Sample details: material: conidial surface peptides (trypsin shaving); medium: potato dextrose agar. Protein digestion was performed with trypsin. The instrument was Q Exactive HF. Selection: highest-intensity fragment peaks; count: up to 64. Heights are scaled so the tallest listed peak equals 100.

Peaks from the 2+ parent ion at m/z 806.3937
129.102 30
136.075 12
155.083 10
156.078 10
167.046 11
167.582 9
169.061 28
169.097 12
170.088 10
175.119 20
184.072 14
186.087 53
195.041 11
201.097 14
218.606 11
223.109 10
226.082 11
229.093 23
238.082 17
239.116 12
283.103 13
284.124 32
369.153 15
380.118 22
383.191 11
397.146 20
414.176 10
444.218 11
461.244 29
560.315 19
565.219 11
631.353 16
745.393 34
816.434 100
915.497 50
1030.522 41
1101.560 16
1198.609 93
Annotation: 175.119 y1, 461.244 y4, 560.315 y5, 631.353 y6, 745.393 y7, 816.434 y8, 915.497 y9, 1030.522 y10, 1101.560 y11, 1198.609 y12, 186.087 b2, 414.176 b4, 444.218 y4-NH3, 169.061 b2-NH3, 283.103 b3-NH3, 397.146 b4-NH3, 169.097 internal-PA, 201.097 internal-NN-CO, 229.093 internal-NN, 284.124 internal-PAD, 383.191 internal-PADV
Ranking:
  GQNNPADVANAVNTAR	0.99
PTMs: none
Molecular formula: C64H106N24O25
Error: -2.0 ppm
Explained intensity: 74%
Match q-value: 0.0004
Neutral mass: 1610.773 Da
Residues the ladder does not order: G1-Q2, N13-A15